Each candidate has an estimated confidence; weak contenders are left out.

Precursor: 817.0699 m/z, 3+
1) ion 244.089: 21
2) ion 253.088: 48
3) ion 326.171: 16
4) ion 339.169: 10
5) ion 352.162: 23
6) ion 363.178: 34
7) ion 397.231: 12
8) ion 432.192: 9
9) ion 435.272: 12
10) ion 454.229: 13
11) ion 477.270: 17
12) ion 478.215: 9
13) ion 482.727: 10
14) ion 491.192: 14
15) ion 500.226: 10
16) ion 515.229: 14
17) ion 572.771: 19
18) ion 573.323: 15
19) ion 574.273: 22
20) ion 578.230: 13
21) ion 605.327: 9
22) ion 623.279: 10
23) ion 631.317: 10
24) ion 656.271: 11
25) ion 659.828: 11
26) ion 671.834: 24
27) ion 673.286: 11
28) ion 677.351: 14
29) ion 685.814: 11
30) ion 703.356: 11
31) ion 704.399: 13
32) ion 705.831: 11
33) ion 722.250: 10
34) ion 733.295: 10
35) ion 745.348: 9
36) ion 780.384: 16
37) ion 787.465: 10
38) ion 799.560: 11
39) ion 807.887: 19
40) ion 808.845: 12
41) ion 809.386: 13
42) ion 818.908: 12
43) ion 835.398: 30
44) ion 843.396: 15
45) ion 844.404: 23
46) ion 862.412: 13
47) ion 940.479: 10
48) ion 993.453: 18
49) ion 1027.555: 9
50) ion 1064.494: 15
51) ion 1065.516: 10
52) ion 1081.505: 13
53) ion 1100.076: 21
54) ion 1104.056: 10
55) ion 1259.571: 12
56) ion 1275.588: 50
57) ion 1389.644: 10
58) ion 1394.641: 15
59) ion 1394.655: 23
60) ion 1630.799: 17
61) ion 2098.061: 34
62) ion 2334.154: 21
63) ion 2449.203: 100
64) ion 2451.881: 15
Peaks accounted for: 835.398 = y7 | 1064.494 = y9 | 1394.655 = y13 | 2098.061 = y20 | 2334.154 = y22 | 253.088 = b2 | 352.162 = b3 | 515.229 = b4 | 673.286 = b6 | 843.396 = b8 | 574.273 = y10-H2O 2+ | 2449.203 = p
Likeliest peptide: DHVYGTLGIVGATTTQHYSDVSK, probability 90%
Mods: none
Calculated monoisotopic mass: 2448.1921 Da
Intensity explained: 33%
Backbone bonds with an ion: 9 of 22
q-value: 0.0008
Measured neutral mass: 2448.188 Da
Peptide ends: one end was not made by the enzyme
Residues the ladder does not order: G5-T6, L7-G8, I9-V10, G11-T14, T15-Q16, H17-K23

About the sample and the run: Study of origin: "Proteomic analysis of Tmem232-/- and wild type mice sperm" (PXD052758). The sample was taken from Mus musculus. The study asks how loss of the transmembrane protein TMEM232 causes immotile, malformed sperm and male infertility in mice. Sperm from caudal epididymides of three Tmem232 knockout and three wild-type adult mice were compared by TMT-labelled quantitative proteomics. The sample: material: sperm from caudal epididymis; time: 8 weeks old; multiplexed genotypes: Tmem232 knockout and wild type. Protein digestion was performed with trypsin. Instrument used: timsTOF Pro. Fragment peaks have been charge-reduced to 1+ wherever their charge could be determined.